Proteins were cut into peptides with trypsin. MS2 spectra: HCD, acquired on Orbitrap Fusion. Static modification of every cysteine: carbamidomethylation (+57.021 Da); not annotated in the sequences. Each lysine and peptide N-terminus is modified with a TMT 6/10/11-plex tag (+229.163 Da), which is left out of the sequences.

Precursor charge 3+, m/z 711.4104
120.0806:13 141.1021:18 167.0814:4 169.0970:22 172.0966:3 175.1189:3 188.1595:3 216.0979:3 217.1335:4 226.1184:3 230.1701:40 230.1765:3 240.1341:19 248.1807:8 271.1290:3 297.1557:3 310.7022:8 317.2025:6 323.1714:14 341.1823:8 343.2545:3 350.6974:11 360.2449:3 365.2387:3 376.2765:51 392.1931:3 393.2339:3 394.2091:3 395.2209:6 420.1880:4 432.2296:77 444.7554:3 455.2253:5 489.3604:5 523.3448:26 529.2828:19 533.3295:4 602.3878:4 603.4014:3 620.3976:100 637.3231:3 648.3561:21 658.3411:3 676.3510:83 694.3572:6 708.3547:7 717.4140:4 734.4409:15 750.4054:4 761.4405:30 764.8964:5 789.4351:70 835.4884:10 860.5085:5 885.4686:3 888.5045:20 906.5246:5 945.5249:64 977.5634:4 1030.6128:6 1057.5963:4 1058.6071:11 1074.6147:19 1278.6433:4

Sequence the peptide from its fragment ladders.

Taking the precursor at m/z 711.4104 with its charge of 3+, we get a neutral mass of 2131.209 Da.

y ions read from the C-terminal end; the starting point is water plus a proton (19.018):
y1 376.2765: +357.2587 = K(+229.16)
y2 523.3448: +147.0683 = F
y3 620.3976: +97.0528 = P
y4 734.4409: +114.0433 = N
y5 835.4884: +101.0475 = T
y6 906.5246: +71.0362 = A
y7 977.5634: +71.0388 = A
y8 1074.6147: +97.0513 = P
Gap from the last y ion to MH+: 1057.60 = a gap of unknown composition

Reading from the N-terminal end, the b series starts at a proton (1.007):
b1 317.2025: +316.1952 = S with the terminal +229.16
b2 432.2296: +115.0271 = D
b3 529.2828: +97.0532 = P
b4 676.3510: +147.0682 = F
b5 789.4351: +113.0841 = L/I
b6 888.5045: +99.0694 = V
b7 945.5249: +57.0204 = G
b8 1058.6071: +113.0822 = L/I

For the matched peptide, SDPFLVGIPAATNPFK, the calculated mass is 2131.208 Da. Caveat: nothing in these steps tells L from I.

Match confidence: very high, 99%
Peak labels: [(120.0806, "Imm-F"), (141.1021, "int PA-CO"), (169.0970, "int PA"), (216.0979, "int TN"), (230.1701, "tag ion"), (240.1341, "int PAA"), (310.7022, "y3++"), (317.2025, "b1+"), (341.1823, "int PAAT"), (376.2765, "y1+"), (432.2296, "b2+"), (455.2253, "int PAATN"), (523.3448, "y2+"), (529.2828, "b3+"), (602.3878, "y3-H2O+"), (620.3976, "y3+"), (648.3561, "a4+"), (658.3411, "b4-H2O+"), (676.3510, "b4+"), (717.4140, "y4-NH3+"), (734.4409, "y4+"), (761.4405, "a5+"), (789.4351, "b5+"), (835.4884, "y5+"), (860.5085, "a6+"), (888.5045, "b6+"), (906.5246, "y6+"), (945.5249, "b7+"), (977.5634, "y7+"), (1030.6128, "a8+"), (1057.5963, "y8-NH3+"), (1058.6071, "b8+"), (1074.6147, "y8+")]